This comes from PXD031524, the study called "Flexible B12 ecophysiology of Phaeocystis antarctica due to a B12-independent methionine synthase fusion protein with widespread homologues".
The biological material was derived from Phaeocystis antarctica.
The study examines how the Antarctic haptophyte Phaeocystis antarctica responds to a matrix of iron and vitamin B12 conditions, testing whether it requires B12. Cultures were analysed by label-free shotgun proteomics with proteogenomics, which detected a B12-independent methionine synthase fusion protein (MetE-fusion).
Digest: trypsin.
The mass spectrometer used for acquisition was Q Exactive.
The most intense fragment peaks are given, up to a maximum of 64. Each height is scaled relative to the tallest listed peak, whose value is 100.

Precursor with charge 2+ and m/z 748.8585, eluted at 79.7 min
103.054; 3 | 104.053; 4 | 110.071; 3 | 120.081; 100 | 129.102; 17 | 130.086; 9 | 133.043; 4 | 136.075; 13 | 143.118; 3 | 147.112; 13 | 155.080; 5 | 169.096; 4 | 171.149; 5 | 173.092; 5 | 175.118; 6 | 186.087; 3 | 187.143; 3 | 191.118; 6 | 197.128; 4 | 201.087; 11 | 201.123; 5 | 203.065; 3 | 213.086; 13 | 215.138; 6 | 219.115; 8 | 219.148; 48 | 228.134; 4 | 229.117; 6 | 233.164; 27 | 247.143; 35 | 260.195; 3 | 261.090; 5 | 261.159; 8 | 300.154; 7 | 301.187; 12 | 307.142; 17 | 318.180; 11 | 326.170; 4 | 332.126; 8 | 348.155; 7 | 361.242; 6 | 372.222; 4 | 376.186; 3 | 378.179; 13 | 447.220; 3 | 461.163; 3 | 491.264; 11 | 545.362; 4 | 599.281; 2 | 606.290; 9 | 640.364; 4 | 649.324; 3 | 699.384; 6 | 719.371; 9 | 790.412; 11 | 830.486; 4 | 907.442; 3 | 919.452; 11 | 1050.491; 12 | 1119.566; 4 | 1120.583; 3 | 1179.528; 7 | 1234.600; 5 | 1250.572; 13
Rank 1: VFAEMEALDLAC[Carbamidomethyl]K, probability 0.99
Mods: carbamidomethylation on C12 | Formula: C65H105N15O21S2 | Explained intensity: 67% | Backbone bonds with an ion: 11 of 12 | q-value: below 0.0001 | Source protein: Uncharacterized protein (PANT1444_LOCUS2509, A0A7S0HBH7) | Protein's organism: Phaeocystis antarctica | Measured neutral mass: 1495.702 Da
Peak identities:
y1 147.11
y2 307.14
y3 378.18
y4 491.26
y5 606.29
y6 719.37
y7 790.41
y8 919.45
y9 1050.49
y10 1179.53
y11 1250.57
b2 247.14
b3 318.18
b4 447.22
y1-18 129.10
y1-17 130.09
a2 219.15
internal AE-28 173.09
internal AE 201.09
internal LD-28 201.12
internal LD 229.12
internal EM 261.09
internal ALD 300.15
internal AEM 332.13
internal FAE 348.16
imm. M 104.05
imm. F 120.08
imm. C(cam) 133.04